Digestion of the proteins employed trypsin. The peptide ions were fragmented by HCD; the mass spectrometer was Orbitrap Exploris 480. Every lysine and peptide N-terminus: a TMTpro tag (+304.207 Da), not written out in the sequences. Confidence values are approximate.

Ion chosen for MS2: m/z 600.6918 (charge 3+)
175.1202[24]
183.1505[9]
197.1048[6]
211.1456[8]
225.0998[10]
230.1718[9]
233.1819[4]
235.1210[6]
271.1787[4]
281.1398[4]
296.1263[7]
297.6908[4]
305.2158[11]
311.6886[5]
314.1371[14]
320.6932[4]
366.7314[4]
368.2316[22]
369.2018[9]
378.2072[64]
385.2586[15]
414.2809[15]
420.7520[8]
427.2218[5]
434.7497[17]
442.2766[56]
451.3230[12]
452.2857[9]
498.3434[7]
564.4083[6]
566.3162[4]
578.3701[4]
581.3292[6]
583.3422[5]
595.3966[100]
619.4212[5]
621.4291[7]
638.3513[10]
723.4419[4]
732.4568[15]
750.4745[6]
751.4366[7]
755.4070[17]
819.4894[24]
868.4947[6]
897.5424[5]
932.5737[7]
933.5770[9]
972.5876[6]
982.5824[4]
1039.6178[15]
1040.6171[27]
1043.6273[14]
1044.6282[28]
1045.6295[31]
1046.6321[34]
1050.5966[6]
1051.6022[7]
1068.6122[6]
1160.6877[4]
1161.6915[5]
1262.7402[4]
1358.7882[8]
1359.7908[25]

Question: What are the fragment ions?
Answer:
m/z 595.3966: y5
m/z 378.2072: b4++
m/z 442.2766: b1
m/z 1040.6171: a7
m/z 819.4894: y7
m/z 175.1202: y1
m/z 368.2316: y3-NH3
m/z 434.7497: b5++
m/z 755.4070: b4
m/z 414.2809: a1
m/z 385.2586: y3
m/z 732.4568: y6
m/z 314.1371: int PTD
m/z 305.2158: whole tag
m/z 225.0998: int SH
m/z 369.2018: b4-H2O++
m/z 183.1505: int PL-CO
m/z 1358.7882: y12
m/z 211.1456: int PL
m/z 932.5737: y8
m/z 1051.6022: b7-H2O 13C
m/z 498.3434: y4
m/z 296.1263: int PTD-H2O
m/z 1050.5966: b7-H2O
m/z 197.1048: int SH-CO
m/z 1068.6122: b7
m/z 868.4947: b5
m/z 235.1210: int HP
m/z 1161.6915: y10 13C
m/z 427.2218: int PTDL
m/z 311.6886: b3-H2O++
m/z 578.3701: y5-NH3
m/z 320.6932: b3++
m/z 1160.6877: y10
m/z 271.1787: y2-NH3
m/z 366.7314: y6++

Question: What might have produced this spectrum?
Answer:
* HPTDLLSHPLPLR (confident, 99%)

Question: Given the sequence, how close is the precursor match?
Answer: The error is +8.7 ppm, given a calculated m/z of 600.6866.

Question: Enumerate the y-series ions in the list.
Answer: y1, y3, y4, y5, y6, y7, y8, y10 and y12.

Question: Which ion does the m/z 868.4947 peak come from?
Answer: You are looking at b5 at m/z 868.4947, which corresponds to the first 5 residues (HPTDL), charge 1+.

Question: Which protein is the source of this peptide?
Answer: Protein bassoon (Bsn, O88737), residues 2052 to 2064.